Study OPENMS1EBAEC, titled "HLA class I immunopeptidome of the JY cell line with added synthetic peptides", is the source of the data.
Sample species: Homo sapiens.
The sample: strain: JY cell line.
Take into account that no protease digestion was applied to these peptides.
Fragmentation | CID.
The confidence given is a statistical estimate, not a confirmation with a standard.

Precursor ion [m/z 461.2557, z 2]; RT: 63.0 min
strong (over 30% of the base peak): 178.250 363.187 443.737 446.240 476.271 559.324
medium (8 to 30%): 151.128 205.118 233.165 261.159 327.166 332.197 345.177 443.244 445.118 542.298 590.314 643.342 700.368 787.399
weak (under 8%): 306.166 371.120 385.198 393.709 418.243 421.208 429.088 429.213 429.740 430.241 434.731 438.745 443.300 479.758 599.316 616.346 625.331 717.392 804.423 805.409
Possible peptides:
1. FLANIGTSV [confident]
Elemental formula: C42H68N10O13
Theoretical neutral mass: 920.4967 Da
Precursor mass error: +0.1 ppm
Intensity explained: 68%
Backbone bonds with an ion: 7 of 8
Source protein: DCC-interacting protein 13-alpha (APPL1, Q9UKG1)
Protein positions: 225-233
Organism: Homo sapiens
Measured neutral mass: 920.497 Da
Residues whose order the peaks leave open: F1-L2
Peak labels: 559.324 is b5; 363.187 is y4; 476.271 is y5; 446.240 is b4; 787.399 is b8-17; 345.177 is y4-18; 542.298 is b5-17; 261.159 is b2; 332.197 is b3; 590.314 is y6; 643.342 is y7-18; 205.118 is y2; 700.368 is b7-17; 233.165 is a2; 717.392 is b7; 616.346 is b6; 306.166 is y3; 429.213 is b4-17; 804.423 is b8; 418.243 is a4; 599.316 is b6-17